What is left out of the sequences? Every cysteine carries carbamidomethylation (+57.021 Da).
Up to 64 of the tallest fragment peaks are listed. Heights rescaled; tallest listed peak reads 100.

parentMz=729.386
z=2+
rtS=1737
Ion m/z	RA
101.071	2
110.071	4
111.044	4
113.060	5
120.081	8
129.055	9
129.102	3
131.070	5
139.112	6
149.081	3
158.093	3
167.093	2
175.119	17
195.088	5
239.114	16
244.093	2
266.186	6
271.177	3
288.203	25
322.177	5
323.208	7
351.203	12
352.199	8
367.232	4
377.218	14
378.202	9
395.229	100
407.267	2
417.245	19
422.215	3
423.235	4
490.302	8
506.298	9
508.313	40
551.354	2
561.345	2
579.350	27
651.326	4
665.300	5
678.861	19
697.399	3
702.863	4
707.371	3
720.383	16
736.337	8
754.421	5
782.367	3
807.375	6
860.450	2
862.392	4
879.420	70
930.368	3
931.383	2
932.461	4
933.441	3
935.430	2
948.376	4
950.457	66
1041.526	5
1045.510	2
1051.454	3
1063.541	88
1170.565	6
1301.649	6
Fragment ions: 110.071 H immonium | 158.093 y1-NH3 | 175.119 y1 | 239.114 int(TH) | 271.177 y2-NH3 | 288.203 y2 | 352.199 int(THL) | 417.245 y3 | 423.235 int(THLA) | 651.326 y11 2+ | 782.367 y6 | 862.392 y7-NH3 | 879.420 y7 | 950.457 y8 | 1063.541 y9 | 1301.649 y11
Putative IDs:
  RTHLAPYSDELR (confidence 90%)
Chemical formula: C63H100N20O20; Calculated mass: 1456.7423 Da; Organism: Homo sapiens

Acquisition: In terms of species, the sample is from Homo sapiens. Recorded for this sample: material: high density lipoprotein (HDL) particles; clinical group: chronic heart failure, NYHA class IIIb; fraction: SCX salt step 500 mM; method: 2D SCX/RP LC-MS/MS, Q Exactive. Fragmentation = HCD.